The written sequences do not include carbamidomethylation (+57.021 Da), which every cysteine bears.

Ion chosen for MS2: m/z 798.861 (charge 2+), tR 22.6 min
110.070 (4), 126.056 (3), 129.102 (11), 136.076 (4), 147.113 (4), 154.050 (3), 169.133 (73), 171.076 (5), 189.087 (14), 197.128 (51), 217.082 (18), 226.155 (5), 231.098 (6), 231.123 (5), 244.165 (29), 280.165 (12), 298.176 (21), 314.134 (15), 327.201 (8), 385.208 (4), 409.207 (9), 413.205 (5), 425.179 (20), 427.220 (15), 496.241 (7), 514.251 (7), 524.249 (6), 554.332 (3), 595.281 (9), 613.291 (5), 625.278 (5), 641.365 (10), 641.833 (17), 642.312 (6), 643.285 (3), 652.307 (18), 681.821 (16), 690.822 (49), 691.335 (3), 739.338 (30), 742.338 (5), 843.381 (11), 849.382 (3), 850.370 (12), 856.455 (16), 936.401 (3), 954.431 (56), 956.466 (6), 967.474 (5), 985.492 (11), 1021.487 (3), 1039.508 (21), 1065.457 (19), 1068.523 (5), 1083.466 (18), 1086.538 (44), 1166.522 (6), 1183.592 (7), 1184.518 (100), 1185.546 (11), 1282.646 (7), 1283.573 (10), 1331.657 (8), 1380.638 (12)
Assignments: 147.113 (y1) | 244.165 (y2) | 425.179 (y3) | 524.249 (y4) | 595.281 (y5) | 652.307 (y6) | 739.338 (y7) | 954.431 (y9) | 1083.466 (y10) | 1184.518 (y11) | 1283.573 (y12) | 1380.638 (y13) | 690.822 (y13(2+)) | 217.082 (b2) | 314.134 (b3) | 413.205 (b4) | 514.251 (b5) | 643.285 (b6) | 129.102 (y1-H2O) | 226.155 (y2-H2O) | 327.201 (y3-H3PO4) | 554.332 (y6-H3PO4) | 641.365 (y7-H3PO4) | 849.382 (y8-H2O) | 850.370 (y8-NH3) | 385.208 (y8-H3PO4(2+)) | 856.455 (y9-H3PO4) | 985.492 (y10-H3PO4) | 1065.457 (y10-H2O) | 1086.538 (y11-H3PO4) | 1282.646 (y13-H3PO4) | 641.833 (y13-H3PO4(2+)) | 681.821 (y13-H2O(2+)) | 496.241 (b5-H2O) | 625.278 (b6-H2O) | 189.087 (a2) | 169.133 (int(PV-CO)) | 197.128 (int(PV)) | 231.098 (int(TE)) | 280.165 (int(PVT-H2O)) | 298.176 (int(PVT)) | 427.220 (int(EPVT)) | 642.312 (int(PVTESQ))
What it could be:
1) SEPVTESQSGAVT(ph)PK	99%
Modifications: phosphorylation on T13; Calculated mass: 1595.7080 Da; Intensity explained: 86%; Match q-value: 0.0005; Organism: Sordaria macrospora; Order not fixed by the main ion series: S1-E2, S7-Q8

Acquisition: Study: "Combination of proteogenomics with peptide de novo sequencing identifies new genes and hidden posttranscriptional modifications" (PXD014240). Species: Sordaria macrospora. Mycelium ground in liquid nitrogen, buffer extraction, ethanol precipitation, trypsin or GluC digestion; fractionated peptides on Ultimate 3000 nanoLC with Q Exactive HF, or unfractionated on Orbitrap Fusion Lumos for label-free quantification and PRM; PEAKS searches. The sample: strain: R19027 (wild type); genotype: wild type; genome: PRJNA391581; material: mycelium; time: 7 days; medium: BMM liquid medium; method: trypsin digestion, pH 8. Enzyme used for proteolysis: trypsin.